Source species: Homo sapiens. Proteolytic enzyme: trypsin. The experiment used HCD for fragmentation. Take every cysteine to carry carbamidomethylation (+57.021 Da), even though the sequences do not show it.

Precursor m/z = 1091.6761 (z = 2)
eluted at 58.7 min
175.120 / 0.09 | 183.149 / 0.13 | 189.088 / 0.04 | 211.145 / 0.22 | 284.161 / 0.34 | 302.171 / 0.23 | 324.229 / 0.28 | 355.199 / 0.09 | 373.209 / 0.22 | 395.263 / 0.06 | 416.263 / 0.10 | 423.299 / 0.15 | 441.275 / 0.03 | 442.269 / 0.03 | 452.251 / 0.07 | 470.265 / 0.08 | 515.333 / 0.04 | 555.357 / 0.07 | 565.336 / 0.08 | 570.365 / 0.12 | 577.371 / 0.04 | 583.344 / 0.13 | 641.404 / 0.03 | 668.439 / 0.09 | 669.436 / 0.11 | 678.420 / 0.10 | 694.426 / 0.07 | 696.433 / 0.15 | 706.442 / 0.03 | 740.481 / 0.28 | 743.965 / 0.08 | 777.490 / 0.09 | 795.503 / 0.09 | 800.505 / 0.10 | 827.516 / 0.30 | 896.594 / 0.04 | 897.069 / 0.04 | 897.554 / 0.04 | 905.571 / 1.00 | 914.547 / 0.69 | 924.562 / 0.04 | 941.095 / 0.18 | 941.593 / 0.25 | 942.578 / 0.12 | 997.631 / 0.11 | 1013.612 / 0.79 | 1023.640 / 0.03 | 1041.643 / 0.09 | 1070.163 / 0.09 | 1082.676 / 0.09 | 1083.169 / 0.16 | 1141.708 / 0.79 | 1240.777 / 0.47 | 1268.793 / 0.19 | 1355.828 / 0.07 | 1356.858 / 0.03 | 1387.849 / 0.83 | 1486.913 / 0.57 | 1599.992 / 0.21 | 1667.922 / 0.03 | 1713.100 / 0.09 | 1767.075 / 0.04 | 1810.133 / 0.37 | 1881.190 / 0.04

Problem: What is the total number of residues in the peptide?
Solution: 20 residues long.

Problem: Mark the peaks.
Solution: 175.120: y1 | 416.263: y3 | 515.333: y4 | 740.481: y6 | 827.516: y7 | 914.547: y8 | 1013.612: y9 | 1141.708: y10 | 1240.777: y11 | 1387.849: y12 | 694.426: y12^2+ | 1486.913: y13 | 743.965: y13^2+ | 1599.992: y14 | 800.505: y14^2+ | 1713.100: y15 | 1810.133: y16 | 905.571: y16^2+ | 1881.190: y17 | 941.095: y17^2+ | 997.631: y18^2+ | 189.088: b2 | 302.171: b3 | 373.209: b4 | 470.265: b5 | 583.344: b6 | 696.433: b7 | 795.503: b8 | 942.578: b9 | 1041.643: b10 | 1268.793: b12 | 1355.828: b13 | 678.420: b13^2+ | 1767.075: b17 | 897.069: y16-NH3^2+ | 284.161: b3-H2O | 355.199: b4-H2O | 452.251: b5-H2O | 565.336: b6-H2O | 777.490: b8-H2O | 924.562: b9-H2O | 1023.640: b10-H2O | 442.269: a5 | 668.439: a7 | 1082.676: prec-H2O^2+ | 1083.169: prec-NH3^2+ | 183.149: int PI-CO | 211.145: int PI | 324.229: int PII | 423.299: int PIIV | 570.365: int PIIVF | 669.436: int PIIVFV | 941.593: y17^2+ iso1

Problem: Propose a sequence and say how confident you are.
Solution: TSLAPIIVFVKVSSPKVLQR
Conf.: confident
Alternatives: none

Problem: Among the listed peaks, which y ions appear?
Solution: y1, y3, y4, y6, y7, y8, y9, y10, y11, y12, y13, y14, y15, y16, y17 and y18.

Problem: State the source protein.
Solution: Voltage-dependent L-type calcium channel subunit beta-3 (CACNB3, P54284), residues 283 to 302.

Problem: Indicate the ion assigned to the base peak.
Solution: m/z 905.571 is identified as y16^2+, representing the last 16 residues (PIIVFVKVSSPKVLQR), charge 2+.